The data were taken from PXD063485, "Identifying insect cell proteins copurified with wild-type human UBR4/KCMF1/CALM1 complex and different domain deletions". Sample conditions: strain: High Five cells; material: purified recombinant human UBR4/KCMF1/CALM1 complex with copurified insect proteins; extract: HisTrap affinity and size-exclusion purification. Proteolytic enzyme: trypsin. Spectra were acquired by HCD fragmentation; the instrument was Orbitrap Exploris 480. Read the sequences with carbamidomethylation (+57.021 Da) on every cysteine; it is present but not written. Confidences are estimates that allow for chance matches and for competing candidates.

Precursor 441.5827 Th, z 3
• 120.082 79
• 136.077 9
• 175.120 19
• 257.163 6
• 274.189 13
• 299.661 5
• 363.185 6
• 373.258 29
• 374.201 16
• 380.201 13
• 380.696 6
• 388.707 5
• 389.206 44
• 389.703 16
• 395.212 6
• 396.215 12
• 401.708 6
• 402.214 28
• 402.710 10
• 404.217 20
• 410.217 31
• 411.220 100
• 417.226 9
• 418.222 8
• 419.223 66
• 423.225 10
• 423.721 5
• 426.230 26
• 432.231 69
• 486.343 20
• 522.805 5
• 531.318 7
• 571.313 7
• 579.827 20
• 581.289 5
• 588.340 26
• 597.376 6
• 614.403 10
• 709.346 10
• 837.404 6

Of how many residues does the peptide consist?
Number of residues: 10.

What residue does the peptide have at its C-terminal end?
R, that is, arginine.

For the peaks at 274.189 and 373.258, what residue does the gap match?
It works out to 99.069, which fits valine (V) (residue mass 99.068).

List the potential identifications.
1. FNRYQQLVVR, probability 0.99

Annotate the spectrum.
imm F: 120.08
imm Y: 136.08
y_1: 175.12
y_2-17: 257.16
y_2: 274.19
y_3: 373.26
b_3: 418.22
y_4: 486.34
y_8-17^2: 522.81
y_8^2: 531.32
y_9-17^2: 579.83
b_4: 581.29
y_9^2: 588.34
y_5-17: 597.38
y_5: 614.40
b_5: 709.35
b_6: 837.40

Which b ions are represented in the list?
b3, b4, b5 and b6.